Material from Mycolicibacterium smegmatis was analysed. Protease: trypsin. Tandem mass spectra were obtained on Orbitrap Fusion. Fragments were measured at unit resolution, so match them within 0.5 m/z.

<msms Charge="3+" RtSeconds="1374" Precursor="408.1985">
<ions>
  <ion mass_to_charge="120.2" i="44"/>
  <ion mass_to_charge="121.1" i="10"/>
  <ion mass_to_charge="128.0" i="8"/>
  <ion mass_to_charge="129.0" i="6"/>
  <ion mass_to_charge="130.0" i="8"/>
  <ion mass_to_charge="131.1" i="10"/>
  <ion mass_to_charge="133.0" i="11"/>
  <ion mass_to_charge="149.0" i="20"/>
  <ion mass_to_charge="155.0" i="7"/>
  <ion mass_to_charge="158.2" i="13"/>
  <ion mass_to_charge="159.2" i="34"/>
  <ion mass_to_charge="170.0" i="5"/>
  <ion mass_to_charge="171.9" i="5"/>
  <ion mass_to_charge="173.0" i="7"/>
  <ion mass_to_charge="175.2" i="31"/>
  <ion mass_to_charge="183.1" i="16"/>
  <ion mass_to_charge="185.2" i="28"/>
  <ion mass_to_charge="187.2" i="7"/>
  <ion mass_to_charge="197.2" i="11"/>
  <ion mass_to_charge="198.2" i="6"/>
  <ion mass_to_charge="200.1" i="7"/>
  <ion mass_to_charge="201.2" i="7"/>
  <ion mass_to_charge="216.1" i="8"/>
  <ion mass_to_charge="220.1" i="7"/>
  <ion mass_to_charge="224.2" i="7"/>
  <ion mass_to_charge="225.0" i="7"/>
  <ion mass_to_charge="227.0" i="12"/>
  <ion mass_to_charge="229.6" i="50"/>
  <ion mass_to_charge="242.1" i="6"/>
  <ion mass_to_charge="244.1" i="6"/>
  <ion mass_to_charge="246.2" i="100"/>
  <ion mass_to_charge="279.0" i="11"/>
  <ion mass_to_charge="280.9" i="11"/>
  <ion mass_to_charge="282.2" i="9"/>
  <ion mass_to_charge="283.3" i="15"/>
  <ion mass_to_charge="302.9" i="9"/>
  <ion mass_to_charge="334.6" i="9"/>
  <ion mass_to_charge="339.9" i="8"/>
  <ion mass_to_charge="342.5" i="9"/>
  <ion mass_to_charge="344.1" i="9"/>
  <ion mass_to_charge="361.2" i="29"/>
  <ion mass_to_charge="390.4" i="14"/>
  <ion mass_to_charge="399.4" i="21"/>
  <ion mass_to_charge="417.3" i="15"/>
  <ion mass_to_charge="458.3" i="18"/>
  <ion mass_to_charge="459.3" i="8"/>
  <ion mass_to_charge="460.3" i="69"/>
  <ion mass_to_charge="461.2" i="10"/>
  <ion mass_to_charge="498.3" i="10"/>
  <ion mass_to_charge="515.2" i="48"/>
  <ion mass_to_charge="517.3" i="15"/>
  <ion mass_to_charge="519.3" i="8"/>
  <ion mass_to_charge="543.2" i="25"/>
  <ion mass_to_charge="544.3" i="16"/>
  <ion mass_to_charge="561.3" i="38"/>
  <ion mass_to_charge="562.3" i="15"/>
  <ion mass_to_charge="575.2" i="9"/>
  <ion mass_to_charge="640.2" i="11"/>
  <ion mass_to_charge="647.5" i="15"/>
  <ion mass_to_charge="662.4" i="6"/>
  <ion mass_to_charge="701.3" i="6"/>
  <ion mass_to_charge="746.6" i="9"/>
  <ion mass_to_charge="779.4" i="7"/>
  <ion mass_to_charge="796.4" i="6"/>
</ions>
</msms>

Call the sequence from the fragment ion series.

From precursor m/z 408.1985 and charge 3+, the neutral mass comes to 1221.574 Da.

y ions, from the C-terminus, starting at water plus a proton (19.018):
y1 175.2: +156.2 = R
y2 246.2: +71.0 = A
y3 361.2: +115.0 = D
y4 458.3: +97.1 = P
y5 515.2: +56.9 = G
y6 662.4: +147.2 = F
Taking the last y ion from MH+ leaves 560.2 = a stretch of undetermined residues

Reading from the N-terminal end, the b series starts at a proton (1.007):
b2 244.1: +243.1 = possibly D + K/Q, or E + N, or G + W, or R + S
b4 460.3: +216.2 = possibly D + T, or E + S
b5 561.3: +101.0 = T

Reading, N- to C-terminus: <gap 243.1><gap 216.2>TFGPDAR (unresolved stretches are given as masses).

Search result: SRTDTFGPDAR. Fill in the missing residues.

243.1 = SR (calculated 243.133)
216.2 = TD (calculated 216.075)
The whole peptide comes to 1221.574 Da, against 1221.574 measured.

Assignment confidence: near certain, 99%
Fragment ions:
  120.2 immonium F
  175.2 y1
  216.1 a2
  229.6 y4++
  244.1 b2
  246.2 y2
  361.2 y3
  458.3 y4
  460.3 b4
  461.2 b4 isotope
  498.3 y5-NH3
  515.2 y5
  561.3 b5
  562.3 b5 isotope
  662.4 y6